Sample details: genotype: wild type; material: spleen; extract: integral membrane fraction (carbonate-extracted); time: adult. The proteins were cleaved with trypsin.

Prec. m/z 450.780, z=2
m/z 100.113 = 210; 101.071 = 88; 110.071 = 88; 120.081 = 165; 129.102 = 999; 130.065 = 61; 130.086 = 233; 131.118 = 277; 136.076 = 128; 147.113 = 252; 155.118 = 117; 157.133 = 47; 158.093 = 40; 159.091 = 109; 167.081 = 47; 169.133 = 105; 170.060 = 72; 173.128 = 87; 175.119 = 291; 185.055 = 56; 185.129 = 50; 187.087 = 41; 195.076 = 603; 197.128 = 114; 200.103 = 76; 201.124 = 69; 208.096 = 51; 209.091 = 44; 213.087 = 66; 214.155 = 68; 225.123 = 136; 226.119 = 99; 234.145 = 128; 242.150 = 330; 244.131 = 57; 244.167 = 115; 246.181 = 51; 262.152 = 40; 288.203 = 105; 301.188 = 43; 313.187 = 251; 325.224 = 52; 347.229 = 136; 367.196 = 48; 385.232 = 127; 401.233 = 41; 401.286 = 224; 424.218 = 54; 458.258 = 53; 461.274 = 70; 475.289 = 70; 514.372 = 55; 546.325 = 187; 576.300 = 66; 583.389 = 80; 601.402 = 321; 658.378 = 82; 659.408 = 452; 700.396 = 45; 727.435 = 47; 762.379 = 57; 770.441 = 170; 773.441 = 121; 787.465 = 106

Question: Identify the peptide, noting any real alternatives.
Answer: IQLAQLSK
Match confidence: secure, 99%

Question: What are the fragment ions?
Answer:
147.113	y1
234.145	y2
347.229	y3
475.289	y4
546.325	y5
659.408	y6
787.465	y7
242.150	b2
129.102	y1-18
130.086	y1-17
458.258	y4-17
770.441	y7-17
385.232	y7-18(2+)
225.123	b2-17
214.155	a2
313.187	int(QLA)
101.071	immonium Q